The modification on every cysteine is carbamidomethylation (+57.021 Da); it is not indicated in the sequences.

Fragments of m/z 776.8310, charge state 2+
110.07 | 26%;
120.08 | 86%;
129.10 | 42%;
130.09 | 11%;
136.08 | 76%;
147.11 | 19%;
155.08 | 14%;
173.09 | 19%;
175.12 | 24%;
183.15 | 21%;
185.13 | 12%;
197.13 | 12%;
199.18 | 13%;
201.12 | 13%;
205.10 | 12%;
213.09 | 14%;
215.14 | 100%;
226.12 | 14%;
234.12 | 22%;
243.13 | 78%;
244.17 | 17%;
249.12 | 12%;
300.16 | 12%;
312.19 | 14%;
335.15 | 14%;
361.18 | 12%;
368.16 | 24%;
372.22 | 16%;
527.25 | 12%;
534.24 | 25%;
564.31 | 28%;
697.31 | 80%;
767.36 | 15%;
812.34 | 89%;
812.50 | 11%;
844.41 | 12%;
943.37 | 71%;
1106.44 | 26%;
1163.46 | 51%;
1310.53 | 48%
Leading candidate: IEFGYMDYAQCR
Chance of being right: 0.99
Mods: only the fixed ones | Molecular formula: C68H97N17O21S2 | Error: -0.8 ppm | Backbone bonds with an ion: 9 of 11 | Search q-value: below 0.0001 | Residues whose order the peaks leave open: I1-E2, A9-Q10
Peak annotations:
- 175.12: y1
- 335.15: y2
- 534.24: y4
- 697.31: y5
- 812.34: y6
- 943.37: y7
- 1106.44: y8
- 1163.46: y9
- 1310.53: y10
- 243.13: b2
- 215.14: a2
- 205.10: int FG
- 368.16: int FGY
- 120.08: immonium F
- 136.08: immonium Y

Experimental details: Sample origin: Dicentrarchus labrax. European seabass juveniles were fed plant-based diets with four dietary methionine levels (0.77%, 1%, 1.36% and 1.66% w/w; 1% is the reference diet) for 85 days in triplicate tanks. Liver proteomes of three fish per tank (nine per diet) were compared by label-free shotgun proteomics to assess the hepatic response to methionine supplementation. Sample details: material: liver; time: 85 days of feeding. The enzyme used for digestion was trypsin. Instrument = Q Exactive.